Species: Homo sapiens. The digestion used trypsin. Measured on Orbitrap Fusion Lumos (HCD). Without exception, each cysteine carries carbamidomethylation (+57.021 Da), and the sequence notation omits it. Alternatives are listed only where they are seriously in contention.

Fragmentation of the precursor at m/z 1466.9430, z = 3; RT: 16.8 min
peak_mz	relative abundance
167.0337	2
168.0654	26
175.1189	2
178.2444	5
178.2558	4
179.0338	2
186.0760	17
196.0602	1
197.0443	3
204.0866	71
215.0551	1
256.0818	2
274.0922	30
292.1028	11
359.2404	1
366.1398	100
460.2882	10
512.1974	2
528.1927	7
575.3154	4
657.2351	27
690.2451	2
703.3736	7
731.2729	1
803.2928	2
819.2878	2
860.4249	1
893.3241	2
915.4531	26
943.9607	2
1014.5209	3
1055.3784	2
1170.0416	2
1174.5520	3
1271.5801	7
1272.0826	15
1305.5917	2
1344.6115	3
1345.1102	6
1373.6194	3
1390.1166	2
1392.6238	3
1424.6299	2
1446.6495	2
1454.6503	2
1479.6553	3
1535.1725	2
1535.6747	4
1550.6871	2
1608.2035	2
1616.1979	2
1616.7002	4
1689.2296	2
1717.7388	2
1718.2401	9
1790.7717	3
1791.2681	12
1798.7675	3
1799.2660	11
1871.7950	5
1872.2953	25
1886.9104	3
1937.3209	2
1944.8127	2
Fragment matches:
- HexNAc-2H2O, 168.0654
- y(1), 175.1189
- HexNAc-H2O, 186.0760
- HexNAc, 204.0866
- NeuAc-H2O, 274.0922
- NeuAc, 292.1028
- y(3), 359.2404
- HexHexNAc, 366.1398
- y(4), 460.2882
- HexHexNAcFuc, 512.1974
- Hex2HexNAc, 528.1927
- y(5), 575.3154
- HexHexNAcNeuAc, 657.2351
- y(6), 703.3736
- b(8), 860.4249
- y(8), 915.4531
- y(9), 1014.5209
- Y0^2, 1170.0416
- y(10), 1174.5520
- Y1^2, 1271.5801
- Y1^2 isotope, 1272.0826
- y(11), 1305.5917
- Y1+Fuc^2, 1344.6115
- Y1+Fuc^2 isotope, 1345.1102
- y(12), 1392.6238
- b(13), 1424.6299
- y(13), 1479.6553
- Y4^2, 1535.1725
- Y4^2 isotope, 1535.6747
- y(14), 1550.6871
- Y5^2, 1616.1979
- Y5^2 isotope, 1616.7002
Candidate: GLTFQQN(+2059.73)ASSMCVPDQDTAIR (highly likely)
Chemical formula: C175H284N34O92S2; Calculated mass: 4397.8031 Da; Error: +0.9 ppm; Intensity explained: 77%; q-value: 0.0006; Residues the ladder does not order: G1-N7, P14-D15, A19-I20